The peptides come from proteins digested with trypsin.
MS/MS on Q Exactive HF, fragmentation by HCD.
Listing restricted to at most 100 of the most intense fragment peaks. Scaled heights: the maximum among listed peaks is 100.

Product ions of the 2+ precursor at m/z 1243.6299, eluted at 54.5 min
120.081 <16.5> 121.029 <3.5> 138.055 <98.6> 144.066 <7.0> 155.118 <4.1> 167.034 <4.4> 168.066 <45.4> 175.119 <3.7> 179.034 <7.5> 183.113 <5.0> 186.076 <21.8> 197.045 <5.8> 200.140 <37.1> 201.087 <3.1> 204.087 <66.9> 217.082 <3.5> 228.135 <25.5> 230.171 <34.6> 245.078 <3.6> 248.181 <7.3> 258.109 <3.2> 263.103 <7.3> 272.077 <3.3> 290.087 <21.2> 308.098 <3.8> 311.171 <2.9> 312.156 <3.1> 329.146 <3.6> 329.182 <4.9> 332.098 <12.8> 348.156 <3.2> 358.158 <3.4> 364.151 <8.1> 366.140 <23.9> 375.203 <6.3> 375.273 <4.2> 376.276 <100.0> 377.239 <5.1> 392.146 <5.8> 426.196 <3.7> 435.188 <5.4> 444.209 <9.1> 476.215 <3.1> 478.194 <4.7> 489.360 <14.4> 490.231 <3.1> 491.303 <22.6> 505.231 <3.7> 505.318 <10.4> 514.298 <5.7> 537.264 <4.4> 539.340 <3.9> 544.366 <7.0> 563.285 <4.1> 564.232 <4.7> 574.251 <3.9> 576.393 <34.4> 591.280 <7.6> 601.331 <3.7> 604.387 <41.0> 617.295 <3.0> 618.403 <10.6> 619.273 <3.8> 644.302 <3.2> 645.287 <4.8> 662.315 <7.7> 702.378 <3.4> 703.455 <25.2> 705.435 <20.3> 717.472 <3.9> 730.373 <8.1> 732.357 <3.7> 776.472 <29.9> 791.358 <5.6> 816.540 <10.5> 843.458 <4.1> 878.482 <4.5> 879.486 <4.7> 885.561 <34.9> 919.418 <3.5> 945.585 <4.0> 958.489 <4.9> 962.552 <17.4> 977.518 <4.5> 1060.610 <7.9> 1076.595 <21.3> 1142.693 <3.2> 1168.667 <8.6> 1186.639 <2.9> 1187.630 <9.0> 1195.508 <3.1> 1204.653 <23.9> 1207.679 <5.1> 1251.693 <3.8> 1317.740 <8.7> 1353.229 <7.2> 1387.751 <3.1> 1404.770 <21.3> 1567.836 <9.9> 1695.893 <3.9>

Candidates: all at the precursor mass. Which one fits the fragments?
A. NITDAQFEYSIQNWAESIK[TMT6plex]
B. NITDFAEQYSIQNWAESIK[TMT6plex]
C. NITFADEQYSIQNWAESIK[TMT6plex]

B
Matched b and y ions by option: 15 for A, 19 for B and 17 for C.

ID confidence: 0.99
Marked peaks: 376.276 is y1; 200.140 is a2; 230.171 is cleaved tag; 576.393 is y3; 776.472 is y5; 228.135 is b2; 1204.653 is y8; 1076.595 is y7; 1404.770 is y10; 705.435 is y4; 962.552 is y6; 120.081 is F immonium; 489.360 is y2; 1567.836 is y11; 444.209 is b4; 1187.630 is y8-NH3; 1317.740 is y9; 364.151 is int(TDF); 662.315 is b6; 591.280 is b5; 791.358 is b7; 435.188 is int(TDFA); 329.182 is b3; 645.287 is b6-NH3; 563.285 is a5; 574.251 is b5-NH3; 1695.893 is y12; 426.196 is b4-H2O; 329.146 is int(AEQ); 919.418 is b8; 348.156 is int(FAE); 644.302 is b6-H2O; 1387.751 is y10-NH3; 476.215 is int(FAEQ); 312.156 is b3-NH3; 311.171 is b3-H2O; 1186.639 is y8-H2O